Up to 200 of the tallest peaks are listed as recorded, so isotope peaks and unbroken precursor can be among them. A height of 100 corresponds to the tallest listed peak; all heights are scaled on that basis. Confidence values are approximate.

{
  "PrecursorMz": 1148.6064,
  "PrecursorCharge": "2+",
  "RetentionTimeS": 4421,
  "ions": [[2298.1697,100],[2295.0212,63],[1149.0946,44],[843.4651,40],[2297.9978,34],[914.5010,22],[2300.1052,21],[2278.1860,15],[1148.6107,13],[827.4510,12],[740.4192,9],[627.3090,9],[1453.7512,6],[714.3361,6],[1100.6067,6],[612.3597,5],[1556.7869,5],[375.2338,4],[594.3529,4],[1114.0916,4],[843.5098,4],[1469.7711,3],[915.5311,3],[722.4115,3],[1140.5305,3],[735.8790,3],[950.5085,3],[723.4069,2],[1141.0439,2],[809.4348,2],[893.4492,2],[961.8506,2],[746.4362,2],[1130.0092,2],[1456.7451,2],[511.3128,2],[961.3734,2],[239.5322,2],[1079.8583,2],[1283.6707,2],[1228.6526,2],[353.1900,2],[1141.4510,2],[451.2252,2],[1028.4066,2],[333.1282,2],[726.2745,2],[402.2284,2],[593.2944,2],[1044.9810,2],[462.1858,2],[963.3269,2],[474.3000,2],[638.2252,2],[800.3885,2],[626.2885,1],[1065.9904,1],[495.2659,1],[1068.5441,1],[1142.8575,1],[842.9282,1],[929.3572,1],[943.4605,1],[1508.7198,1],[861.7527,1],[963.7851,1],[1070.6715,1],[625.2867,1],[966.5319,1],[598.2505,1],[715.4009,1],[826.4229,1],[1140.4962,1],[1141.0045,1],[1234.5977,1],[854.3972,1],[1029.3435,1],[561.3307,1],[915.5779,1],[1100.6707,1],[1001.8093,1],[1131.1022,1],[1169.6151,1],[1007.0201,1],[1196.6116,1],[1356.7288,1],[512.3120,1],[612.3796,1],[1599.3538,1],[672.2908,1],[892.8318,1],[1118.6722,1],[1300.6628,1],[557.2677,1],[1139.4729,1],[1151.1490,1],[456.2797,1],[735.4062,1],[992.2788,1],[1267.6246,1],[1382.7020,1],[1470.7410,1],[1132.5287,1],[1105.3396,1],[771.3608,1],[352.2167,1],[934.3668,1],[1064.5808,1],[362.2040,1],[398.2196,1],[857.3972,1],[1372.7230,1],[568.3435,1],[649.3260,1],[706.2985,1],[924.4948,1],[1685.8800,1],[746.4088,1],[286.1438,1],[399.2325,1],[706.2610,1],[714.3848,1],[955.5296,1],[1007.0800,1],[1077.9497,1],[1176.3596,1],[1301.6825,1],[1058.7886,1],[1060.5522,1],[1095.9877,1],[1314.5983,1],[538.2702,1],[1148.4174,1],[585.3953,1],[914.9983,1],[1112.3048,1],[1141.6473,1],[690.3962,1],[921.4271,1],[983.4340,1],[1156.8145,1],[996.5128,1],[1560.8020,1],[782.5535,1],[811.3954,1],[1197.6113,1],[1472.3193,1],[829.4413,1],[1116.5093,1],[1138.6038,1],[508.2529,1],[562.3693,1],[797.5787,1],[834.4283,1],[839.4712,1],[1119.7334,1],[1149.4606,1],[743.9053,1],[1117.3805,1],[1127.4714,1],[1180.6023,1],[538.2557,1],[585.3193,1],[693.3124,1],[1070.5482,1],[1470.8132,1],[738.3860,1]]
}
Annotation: y3 = 375.2338, y4 = 474.3000, y5 = 561.3307, y7 = 746.4088, y8 = 843.4651, y9 = 914.5010, y11 = 1100.6067, y12 = 1228.6526, y14 = 1372.7230, y15 = 1469.7711, y16 = 1556.7869, y17++ = 842.9282, y18++ = 893.4492, b3 = 398.2196, b4 = 511.3128, b5 = 612.3597, b6 = 740.4192, b7 = 827.4510, b8 = 924.4948, b10 = 1068.5441, b11 = 1196.6116, b12 = 1283.6707, b13 = 1382.7020, b14 = 1453.7512, y8-NH3 = 826.4229, y17-NH3++ = 834.4283, b5-H2O = 594.3529, b6-H2O = 722.4115, b7-H2O = 809.4348, precursor++ = 1148.6107, internal ILTQ = 456.2797, b4 isotope = 512.3120, b11 isotope = 1197.6113
Interpretation: [+42.0106]-EIILTQSPGSQSVAPGQSVSIR (confidence 0.99)
Modifications: acetylation on the N-terminus
Formula: C98H166N28O35
Monoisotopic mass: 2295.2070 Da
Mass error: -3.8 ppm
Explained intensity: 26%
Bonds covered: 15 of 21
Order taken from the database: E1-I3, G9-S10, G16-Q17, S20-R22

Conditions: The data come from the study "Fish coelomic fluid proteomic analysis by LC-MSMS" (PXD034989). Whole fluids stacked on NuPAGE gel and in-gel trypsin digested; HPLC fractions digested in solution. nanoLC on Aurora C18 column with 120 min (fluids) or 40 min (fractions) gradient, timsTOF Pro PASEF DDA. Cleaved with trypsin. Measurements were performed with timsTOF Pro as the instrument.